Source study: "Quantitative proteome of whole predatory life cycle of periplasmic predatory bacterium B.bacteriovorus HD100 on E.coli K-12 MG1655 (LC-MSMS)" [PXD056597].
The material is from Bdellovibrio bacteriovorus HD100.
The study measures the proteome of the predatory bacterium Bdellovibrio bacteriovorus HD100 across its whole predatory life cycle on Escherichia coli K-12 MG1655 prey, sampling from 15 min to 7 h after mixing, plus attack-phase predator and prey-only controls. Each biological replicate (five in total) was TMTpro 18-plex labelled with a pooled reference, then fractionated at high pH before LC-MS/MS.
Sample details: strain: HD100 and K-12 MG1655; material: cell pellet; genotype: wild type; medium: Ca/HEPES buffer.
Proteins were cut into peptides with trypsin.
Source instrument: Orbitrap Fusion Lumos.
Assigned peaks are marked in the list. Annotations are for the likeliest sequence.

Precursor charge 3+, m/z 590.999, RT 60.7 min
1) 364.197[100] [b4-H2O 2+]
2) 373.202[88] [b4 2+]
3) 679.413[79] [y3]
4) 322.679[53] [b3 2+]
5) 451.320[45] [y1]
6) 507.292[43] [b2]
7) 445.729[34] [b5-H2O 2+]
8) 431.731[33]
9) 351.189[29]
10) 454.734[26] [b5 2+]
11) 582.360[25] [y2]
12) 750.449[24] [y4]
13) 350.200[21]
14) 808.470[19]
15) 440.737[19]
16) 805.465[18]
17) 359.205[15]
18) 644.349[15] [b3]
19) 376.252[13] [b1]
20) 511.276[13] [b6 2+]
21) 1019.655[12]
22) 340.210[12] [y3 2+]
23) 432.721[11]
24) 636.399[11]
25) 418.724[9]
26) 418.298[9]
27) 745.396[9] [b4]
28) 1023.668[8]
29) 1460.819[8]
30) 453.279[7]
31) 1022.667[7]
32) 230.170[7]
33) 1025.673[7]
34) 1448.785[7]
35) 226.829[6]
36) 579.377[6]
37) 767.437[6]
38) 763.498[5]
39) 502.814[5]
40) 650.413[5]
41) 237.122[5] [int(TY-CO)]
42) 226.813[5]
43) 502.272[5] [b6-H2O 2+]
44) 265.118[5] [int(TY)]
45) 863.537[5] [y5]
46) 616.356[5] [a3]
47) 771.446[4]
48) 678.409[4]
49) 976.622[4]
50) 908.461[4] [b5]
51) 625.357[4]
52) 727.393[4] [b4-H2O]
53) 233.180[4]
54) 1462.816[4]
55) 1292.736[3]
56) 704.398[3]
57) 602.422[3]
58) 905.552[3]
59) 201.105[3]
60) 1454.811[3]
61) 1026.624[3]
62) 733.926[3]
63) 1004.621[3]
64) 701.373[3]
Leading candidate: (tmtpro)-AMHTYLAPMK(tmtpro) (very strong, 99%)
Explained intensity: 63%; Protein: uroporphyrinogen decarboxylase (hemE, Q6MHT6); Precursor neutral mass: 1769.975 Da